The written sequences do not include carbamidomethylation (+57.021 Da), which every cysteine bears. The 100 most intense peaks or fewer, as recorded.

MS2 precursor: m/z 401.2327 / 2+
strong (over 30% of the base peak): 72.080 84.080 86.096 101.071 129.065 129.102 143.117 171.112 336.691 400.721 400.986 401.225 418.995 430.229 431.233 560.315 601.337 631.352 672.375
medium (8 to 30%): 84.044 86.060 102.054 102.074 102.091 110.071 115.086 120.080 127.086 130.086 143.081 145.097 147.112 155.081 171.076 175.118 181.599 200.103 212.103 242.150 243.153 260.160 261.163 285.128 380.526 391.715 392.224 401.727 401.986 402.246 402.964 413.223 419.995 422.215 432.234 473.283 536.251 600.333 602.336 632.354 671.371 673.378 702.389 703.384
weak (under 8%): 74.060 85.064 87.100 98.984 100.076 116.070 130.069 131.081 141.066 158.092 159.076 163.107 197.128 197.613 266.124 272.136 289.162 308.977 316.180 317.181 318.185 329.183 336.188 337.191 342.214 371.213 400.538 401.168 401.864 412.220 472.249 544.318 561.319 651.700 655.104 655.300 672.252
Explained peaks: 72.080 [V immonium] | 86.096 [L/I immonium] | 87.100 [L/I immonium 13C] | 143.117 [a2] | 158.092 [y1-NH3] | 171.112 [b2] | 175.118 [y1] | 242.150 [b3] | 243.153 [b3 13C] | 272.136 [y2-NH3] | 289.162 [y2] | 316.180 [y6++] | 329.183 [b4] | 392.224 [prec-H2O++] | 473.283 [y4] | 560.315 [y5] | 561.319 [y5 13C] | 631.352 [y6] | 632.354 [y6 13C] | 702.389 [y7]
Candidate sequences:
1. VAASALNR (near certain, 99%)
PTMs: none
Molecular formula: C33H60N12O11
Error: +0.5 ppm
Share of listed intensity explained: 28%
Residues the ladder does not order: A5-L6

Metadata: The sample was prepared from Homo sapiens. The sample: material: sural nerve tissue, fresh frozen; extract: RIPA buffer then 8 M urea, Bullet Blender; dose: 600 µg tissue. The peptides result from digestion with trypsin. Fragmentation by HCD; spectra measured on Orbitrap Eclipse.